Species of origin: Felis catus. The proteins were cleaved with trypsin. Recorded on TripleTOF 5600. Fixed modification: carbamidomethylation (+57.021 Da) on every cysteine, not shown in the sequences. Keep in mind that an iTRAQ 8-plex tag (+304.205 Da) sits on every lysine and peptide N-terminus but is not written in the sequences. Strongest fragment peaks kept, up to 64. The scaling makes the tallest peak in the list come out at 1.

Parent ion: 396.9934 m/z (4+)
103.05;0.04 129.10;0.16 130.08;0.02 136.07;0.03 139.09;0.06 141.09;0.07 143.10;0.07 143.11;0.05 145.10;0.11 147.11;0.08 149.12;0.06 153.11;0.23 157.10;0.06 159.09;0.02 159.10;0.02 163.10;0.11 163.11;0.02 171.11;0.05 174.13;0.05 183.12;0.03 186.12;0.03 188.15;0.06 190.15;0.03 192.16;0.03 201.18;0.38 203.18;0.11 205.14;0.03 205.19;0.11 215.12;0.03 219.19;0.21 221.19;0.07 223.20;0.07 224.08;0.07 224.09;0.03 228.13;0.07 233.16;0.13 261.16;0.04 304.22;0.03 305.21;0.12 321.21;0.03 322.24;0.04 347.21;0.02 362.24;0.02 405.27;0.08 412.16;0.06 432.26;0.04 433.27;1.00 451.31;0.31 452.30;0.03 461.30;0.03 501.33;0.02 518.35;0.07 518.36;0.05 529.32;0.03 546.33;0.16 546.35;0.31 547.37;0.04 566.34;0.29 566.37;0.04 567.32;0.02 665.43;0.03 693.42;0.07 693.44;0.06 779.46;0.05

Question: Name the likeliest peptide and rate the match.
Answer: QIFLGGVDK - 0.99

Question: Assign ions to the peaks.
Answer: 451.31 -> y1+; 566.34 -> y2+; 779.46 -> y5+; 433.27 -> b1+; 546.35 -> b2+; 693.42 -> b3+; 529.32 -> b2-NH3+; 405.27 -> a1+; 518.36 -> a2+; 665.43 -> a3+; 228.13 -> internal-LGG; 305.21 -> tag ion

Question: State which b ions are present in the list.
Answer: b1, b2 and b3.

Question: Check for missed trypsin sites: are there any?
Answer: It has none.

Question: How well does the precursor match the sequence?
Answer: Calc. m/z 396.9947, error -3.2 ppm.

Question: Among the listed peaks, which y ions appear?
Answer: y1, y2 and y5.